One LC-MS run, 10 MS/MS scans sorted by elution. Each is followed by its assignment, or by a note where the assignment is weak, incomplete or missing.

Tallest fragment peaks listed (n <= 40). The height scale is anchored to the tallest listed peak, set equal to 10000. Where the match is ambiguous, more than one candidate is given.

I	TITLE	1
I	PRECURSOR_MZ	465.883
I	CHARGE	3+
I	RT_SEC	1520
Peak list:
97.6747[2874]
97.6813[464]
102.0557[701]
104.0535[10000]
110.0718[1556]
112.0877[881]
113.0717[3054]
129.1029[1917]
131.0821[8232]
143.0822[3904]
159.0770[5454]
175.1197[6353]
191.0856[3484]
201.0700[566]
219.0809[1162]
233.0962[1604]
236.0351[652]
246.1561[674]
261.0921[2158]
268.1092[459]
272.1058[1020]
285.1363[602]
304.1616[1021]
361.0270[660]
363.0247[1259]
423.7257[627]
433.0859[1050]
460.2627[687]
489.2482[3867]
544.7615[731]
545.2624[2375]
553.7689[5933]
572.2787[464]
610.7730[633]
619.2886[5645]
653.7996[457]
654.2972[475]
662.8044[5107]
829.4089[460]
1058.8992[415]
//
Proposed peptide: ASMEMEKERER [secure]
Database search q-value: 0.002; Measured neutral mass: 1394.627 Da
Matched peaks: 104.05 = imm(M), 131.08 = a2, 175.12 = y1, 553.77 = y8++, 619.29 = y9++, 159.08 = b2, 662.80 = y10++, 489.25 = y7++, 191.09 = internal SM-CO, 261.09 = internal ME, 233.10 = internal ME-CO, 219.08 = internal SM, 304.16 = y2, 272.11 = b3-H2O, 112.09 = imm(R-NH3), 544.76 = y8-H2O++, 102.06 = imm(E), 460.26 = y3, 610.77 = y9-NH3++, 423.73 = y6++, 201.07 = internal SM-H2O, 654.30 = y10-NH3++, 572.28 = y4-NH3, 653.80 = y10-H2O++

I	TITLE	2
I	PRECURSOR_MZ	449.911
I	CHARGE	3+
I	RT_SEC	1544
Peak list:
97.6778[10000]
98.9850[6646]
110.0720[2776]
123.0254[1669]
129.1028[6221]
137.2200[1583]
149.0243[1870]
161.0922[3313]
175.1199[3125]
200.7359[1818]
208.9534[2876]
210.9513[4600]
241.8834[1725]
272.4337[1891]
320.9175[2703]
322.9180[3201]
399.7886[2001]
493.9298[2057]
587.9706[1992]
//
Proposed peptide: not identified
Measured neutral mass: 1346.711 Da

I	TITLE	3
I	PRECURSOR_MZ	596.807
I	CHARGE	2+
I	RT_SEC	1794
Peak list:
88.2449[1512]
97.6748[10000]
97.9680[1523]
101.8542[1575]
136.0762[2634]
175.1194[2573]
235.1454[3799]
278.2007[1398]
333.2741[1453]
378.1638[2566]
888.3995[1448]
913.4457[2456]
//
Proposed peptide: YVDVQREQR [uncertain]
Measured neutral mass: 1191.599 Da
Matched peaks: 235.15 = a2, 136.08 = imm(Y), 175.12 = y1, 378.16 = b3, 913.45 = y7-NH3

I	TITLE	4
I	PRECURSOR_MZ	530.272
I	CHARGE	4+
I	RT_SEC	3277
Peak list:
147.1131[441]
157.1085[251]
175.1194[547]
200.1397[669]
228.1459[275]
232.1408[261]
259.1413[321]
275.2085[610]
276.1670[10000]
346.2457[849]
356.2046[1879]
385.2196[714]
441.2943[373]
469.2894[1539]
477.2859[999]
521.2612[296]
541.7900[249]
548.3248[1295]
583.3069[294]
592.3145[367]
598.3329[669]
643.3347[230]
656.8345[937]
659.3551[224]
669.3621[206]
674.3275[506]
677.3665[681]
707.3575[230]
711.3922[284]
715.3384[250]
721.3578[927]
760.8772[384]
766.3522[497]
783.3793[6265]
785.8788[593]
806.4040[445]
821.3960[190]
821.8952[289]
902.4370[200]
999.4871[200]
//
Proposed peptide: none found
Measured neutral mass: 2117.059 Da

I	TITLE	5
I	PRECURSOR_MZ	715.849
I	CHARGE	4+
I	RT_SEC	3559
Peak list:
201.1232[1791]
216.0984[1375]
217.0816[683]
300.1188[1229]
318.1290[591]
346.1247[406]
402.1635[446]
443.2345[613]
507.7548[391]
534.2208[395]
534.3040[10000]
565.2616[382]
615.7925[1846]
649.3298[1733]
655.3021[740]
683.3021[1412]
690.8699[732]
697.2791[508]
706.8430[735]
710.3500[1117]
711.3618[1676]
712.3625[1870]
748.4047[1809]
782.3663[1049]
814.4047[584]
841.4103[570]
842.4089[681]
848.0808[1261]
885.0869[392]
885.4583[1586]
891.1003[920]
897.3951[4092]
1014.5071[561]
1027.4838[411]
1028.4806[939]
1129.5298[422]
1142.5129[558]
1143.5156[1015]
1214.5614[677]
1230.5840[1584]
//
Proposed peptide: VTNAC(+57.02)HVDGLEKTC(+57.02)LAIVSHYESTR [uncertain]
Measured neutral mass: 2859.367 Da
Matched peaks: 897.40 = b8, 201.12 = b2, 711.36 = precursor-H2O++++, 683.30 = b6, 782.37 = b7, 655.30 = y5
Another precursor seems to contribute: TVTDEHVDPYVR [z=2] - 534.30 = y4, 649.33 = y5, 748.40 = y6, 885.46 = y7, 1014.51 = y8, 1129.53 = y9, 1230.58 = y10

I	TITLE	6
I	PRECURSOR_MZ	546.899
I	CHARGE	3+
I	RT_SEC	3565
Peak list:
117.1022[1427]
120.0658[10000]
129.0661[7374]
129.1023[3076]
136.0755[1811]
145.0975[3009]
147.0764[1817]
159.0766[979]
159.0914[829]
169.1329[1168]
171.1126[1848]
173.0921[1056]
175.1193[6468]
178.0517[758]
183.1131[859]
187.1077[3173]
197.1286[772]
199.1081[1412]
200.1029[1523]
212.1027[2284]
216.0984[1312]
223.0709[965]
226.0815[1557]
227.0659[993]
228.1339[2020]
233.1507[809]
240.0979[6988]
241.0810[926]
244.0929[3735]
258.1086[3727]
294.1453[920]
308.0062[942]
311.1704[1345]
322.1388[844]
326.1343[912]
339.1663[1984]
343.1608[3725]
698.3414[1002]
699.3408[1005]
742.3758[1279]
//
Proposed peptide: no confident match
Measured neutral mass: 1637.675 Da

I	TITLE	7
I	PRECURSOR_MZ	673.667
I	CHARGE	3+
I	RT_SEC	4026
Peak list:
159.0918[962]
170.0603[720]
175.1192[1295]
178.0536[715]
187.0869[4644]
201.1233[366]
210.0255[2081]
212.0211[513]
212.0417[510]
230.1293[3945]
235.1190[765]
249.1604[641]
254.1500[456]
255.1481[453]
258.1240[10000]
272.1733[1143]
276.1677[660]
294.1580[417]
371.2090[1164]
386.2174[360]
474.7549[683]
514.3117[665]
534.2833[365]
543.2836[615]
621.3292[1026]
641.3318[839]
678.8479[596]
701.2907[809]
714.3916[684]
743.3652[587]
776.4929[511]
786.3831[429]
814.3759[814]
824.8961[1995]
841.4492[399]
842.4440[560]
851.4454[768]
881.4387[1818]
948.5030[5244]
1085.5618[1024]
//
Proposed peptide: AWLYEDGVHPHAEKNPR [probable]
Measured neutral mass: 2017.979 Da
Matched peaks: 258.12 = b2, 948.50 = y8, 230.13 = a2, 824.90 = y14++, 881.44 = y15++, 175.12 = y1, 371.21 = b3, 272.17 = y2, 621.33 = y11++, 1085.56 = y9, 159.09 = imm(W), 851.45 = y7, 235.12 = internal HP, 714.39 = y6, 474.75 = y8++, 514.31 = y4, 543.28 = y9++, 678.85 = y12++, 743.37 = y13++, 255.15 = y2-NH3, 294.16 = internal GVH, 534.28 = y9-H2O++, 386.22 = y3

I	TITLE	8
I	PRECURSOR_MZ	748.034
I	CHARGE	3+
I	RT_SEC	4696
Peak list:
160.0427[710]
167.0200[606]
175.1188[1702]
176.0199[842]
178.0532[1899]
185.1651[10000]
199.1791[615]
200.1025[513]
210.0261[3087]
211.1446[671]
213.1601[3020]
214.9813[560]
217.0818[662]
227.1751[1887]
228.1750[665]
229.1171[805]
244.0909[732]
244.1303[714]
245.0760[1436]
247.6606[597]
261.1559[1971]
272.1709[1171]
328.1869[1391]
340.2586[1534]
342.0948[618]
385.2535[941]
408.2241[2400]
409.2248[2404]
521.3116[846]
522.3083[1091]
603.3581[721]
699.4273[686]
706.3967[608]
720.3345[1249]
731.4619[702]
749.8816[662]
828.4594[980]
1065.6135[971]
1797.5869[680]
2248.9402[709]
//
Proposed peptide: VLDENDGGLDYSHQLGTRPR [favoured]
Measured neutral mass: 2241.080 Da
Matched peaks: 185.17 = a2, 213.16 = b2, 175.12 = y1, 328.19 = b3, 272.17 = y2, 699.43 = y6

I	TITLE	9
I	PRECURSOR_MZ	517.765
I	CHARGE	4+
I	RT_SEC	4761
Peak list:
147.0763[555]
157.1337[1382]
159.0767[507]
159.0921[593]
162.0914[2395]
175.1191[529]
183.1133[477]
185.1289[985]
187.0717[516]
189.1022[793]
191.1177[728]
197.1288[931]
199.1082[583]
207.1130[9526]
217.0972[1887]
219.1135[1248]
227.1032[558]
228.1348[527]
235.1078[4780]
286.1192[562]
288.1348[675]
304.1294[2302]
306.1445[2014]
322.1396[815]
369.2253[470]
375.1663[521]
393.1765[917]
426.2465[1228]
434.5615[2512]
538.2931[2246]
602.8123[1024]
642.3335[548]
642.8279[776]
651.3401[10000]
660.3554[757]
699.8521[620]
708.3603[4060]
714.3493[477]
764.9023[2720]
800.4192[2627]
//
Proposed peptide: not identified
Measured neutral mass: 2067.031 Da

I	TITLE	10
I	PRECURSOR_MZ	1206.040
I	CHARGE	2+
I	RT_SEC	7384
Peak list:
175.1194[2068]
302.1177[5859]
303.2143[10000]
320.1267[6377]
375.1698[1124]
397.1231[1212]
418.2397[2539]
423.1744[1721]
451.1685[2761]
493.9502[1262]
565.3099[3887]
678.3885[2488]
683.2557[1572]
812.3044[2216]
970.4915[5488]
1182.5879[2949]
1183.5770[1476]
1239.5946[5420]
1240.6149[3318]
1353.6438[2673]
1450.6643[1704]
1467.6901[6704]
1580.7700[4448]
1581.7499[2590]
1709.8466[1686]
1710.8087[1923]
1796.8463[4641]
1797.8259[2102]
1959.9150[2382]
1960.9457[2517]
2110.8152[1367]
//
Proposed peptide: unassigned
Measured neutral mass: 2410.065 Da
A peptide near this m/z would explain some peaks: TSMMYSELNNGPDYELFDRK [z=2] - 303.21 = y2, 320.13 = b3, 418.24 = y3, 451.17 = b4, 565.31 = y4, 678.39 = y5, 1239.59 = y10, 1353.64 = y11, 1467.69 = y12, 1580.77 = y13, 1796.85 = y15, 1959.92 = y16

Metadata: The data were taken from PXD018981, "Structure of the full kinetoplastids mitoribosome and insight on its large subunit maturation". The study covers Leishmania tarentolae and Trypanosoma cruzi cruzi. Cryo-EM study of mitoribosomes purified from the kinetoplastid parasites Leishmania tarentolae and Trypanosoma cruzi. Proteomics of the purified mitoribosome samples identifies their protein composition. The two species are analysed separately, without a treatment comparison. Enzymatic digestion was performed using trypsin. Instrument = Q Exactive; fragmentation = HCD.